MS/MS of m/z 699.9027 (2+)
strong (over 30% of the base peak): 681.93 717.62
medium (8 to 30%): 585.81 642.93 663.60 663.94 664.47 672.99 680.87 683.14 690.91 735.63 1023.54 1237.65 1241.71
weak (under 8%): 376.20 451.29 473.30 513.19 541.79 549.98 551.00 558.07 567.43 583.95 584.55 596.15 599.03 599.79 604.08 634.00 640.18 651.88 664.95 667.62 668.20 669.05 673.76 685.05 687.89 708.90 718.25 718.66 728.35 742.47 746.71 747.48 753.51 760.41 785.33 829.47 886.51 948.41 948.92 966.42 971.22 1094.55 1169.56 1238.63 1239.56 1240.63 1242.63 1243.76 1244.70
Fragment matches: y(1) +K[+304.2071] = 451.29; y(4) +AGY = 742.47; y(5) +S = 829.47; y(6) +G = 886.51; y(7) +H = 1023.54; b(1) +[+304.2071]-A = 376.20; b(2) +H = 513.19; b(5) +GSA = 728.35; b(7) +GY = 948.41; precursor-H2O++ = 690.91
Top hit: [+304.2071]-AHGSAGYK[+304.2071]
Assignment confidence: 0.90
Modified residues: a TMTpro tag on the N-terminus and a TMTpro tag on K8
Calculated mass: 1397.7912 Da
Precursor error: -0.3 ppm
Intensity explained: 14%
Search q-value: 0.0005
Protein: Aminopeptidase Y (Arg, Lys, Leu preference) (KY5_4733c, A0A291QDH2)
Position in protein: 72-79
Observed mass: 1397.791 Da

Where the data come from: In terms of species, the sample is from Streptomyces formicae. The sample: material: whole-cell biomass; medium: SFM agar; time: 5 days growth. The protein sample was treated with trypsin for digestion. Fragment spectra were generated by CID and measured on Orbitrap Eclipse. Low-resolution MS/MS; allow 0.5 m/z on fragment masses.